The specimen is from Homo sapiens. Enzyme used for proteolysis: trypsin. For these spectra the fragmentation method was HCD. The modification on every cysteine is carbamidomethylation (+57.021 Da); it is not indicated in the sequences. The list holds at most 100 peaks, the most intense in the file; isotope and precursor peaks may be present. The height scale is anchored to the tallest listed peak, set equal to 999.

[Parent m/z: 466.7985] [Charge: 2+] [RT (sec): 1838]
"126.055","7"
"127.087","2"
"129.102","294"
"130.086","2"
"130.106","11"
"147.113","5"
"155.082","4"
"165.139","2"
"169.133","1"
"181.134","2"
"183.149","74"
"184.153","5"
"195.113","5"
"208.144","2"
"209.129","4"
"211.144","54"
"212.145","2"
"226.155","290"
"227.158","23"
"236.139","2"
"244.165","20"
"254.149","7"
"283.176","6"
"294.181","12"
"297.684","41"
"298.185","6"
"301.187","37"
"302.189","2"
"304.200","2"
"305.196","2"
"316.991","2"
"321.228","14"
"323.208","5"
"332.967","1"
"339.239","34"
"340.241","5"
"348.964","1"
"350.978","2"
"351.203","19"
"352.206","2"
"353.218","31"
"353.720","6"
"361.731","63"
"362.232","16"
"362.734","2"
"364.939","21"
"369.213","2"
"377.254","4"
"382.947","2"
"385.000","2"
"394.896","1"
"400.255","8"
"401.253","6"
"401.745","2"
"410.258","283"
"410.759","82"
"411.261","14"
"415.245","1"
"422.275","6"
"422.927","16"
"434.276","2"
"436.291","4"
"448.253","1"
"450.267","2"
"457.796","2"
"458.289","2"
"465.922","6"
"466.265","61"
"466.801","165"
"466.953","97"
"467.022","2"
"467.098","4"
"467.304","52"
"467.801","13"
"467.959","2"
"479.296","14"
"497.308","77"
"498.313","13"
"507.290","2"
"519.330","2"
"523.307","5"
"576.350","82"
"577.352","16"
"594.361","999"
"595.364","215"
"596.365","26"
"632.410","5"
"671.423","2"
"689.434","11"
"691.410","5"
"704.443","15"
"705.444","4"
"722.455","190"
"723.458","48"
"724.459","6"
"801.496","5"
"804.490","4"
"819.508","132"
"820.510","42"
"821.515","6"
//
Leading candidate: LPKPPVGPK (high)
Monoisotopic mass: 931.5855 Da
Mass error: -3.3 ppm
Share of listed intensity explained: 90%
Bonds covered: 8 of 8
Matched peaks: 127.087 is internal GP-CO | 129.102 is y_1-H2O | 130.086 is y_1-NH3 | 130.106 is y_1-H2O+i | 147.113 is y_1 | 155.082 is internal GP | 183.149 is a_2 | 184.153 is a_2+i | 195.113 is internal PP | 211.144 is b_2 | 212.145 is b_2+i | 226.155 is y_2-H2O | 227.158 is y_2-H2O+i | 244.165 is y_2 | 254.149 is internal PVG | 283.176 is y_3-H2O | 294.181 is internal PPV | 297.684 is y_6^2 | 298.185 is y_6^2+i | 301.187 is y_3 | 302.189 is y_3+i | 321.228 is b_3-H2O | 323.208 is internal PKP | 339.239 is b_3 | 340.241 is b_3+i | 351.203 is internal PPVG | 352.206 is internal PPVG+i | 353.218 is y_7-NH3^2 | 353.720 is y_7-NH3^2+i | 361.731 is y_7^2 | 362.232 is y_7^2+i | 362.734 is y_7^2+2i | 400.255 is y_4 | 401.745 is y_8-NH3^2 | 410.258 is y_8^2 | 410.759 is y_8^2+i | 411.261 is y_8^2+2i | 422.275 is internal KPPV | 436.291 is b_4 | 448.253 is internal PPVGP | 457.796 is p-H2O^2 | 458.289 is p-NH3^2 | 466.801 is p^2 | 497.308 is y_5 | 498.313 is y_5+i | 519.330 is internal PKPPV | 576.350 is internal PKPPVG | 577.352 is internal PKPPVG+i | 594.361 is y_6 | 595.364 is y_6+i | 596.365 is y_6+2i | 632.410 is b_6 | 671.423 is b_7-H2O | 689.434 is b_7 | 722.455 is y_7 | 723.458 is y_7+i | 724.459 is y_7+2i | 819.508 is y_8 | 820.510 is y_8+i | 821.515 is y_8+2i